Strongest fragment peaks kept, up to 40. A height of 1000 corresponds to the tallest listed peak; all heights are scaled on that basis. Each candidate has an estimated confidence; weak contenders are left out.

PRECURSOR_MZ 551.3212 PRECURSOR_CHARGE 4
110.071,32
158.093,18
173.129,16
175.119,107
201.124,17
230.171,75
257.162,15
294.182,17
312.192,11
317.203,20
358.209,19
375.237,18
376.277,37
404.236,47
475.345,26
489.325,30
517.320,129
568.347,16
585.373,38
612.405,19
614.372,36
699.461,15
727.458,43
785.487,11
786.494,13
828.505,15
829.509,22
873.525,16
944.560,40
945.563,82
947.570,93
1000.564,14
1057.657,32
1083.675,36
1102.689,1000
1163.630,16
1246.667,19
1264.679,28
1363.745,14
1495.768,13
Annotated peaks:
ion	m/z
y1 +K[TMT6plex]	376.277
y2 +V	475.345
y3 +H	612.405
b6	1000.564
b7 +Y	1163.630
b8 +T	1264.679
b9 +V	1363.745
b8-H2O	1246.667
imm(H)	110.071
whole tag	230.171
Possible peptides: {"REDK[TMT6plex]ELYTVVQHVK[TMT6plex]": "fairly confident, 90%"}
Formula: C93[13C]8H166N24[15N]2O28
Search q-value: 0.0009
Protein match: Wings apart-like protein homolog (WAPL, Q7Z5K2)

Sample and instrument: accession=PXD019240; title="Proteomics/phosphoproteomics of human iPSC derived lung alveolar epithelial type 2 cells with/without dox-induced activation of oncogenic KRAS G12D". The origin of the sample is Homo sapiens. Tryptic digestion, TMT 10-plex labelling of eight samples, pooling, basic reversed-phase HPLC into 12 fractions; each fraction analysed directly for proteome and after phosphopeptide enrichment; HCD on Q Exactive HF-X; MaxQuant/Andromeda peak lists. Conditions of this sample: strain: iPSC line with NKX2-1 GFP and SFTPC tdTomato reporters; material: iPSC-derived alveolar epithelial type 2 cells; genotype: doxycycline-inducible KRAS G12D in AAVS1; extract: whole proteome; tmt mix: doxycycline vs vehicle. Digest: trypsin. Run on Q Exactive HF-X. These are deconvoluted peaks, so an ion of higher charge, the precursor included, can appear at its 1+ m/z.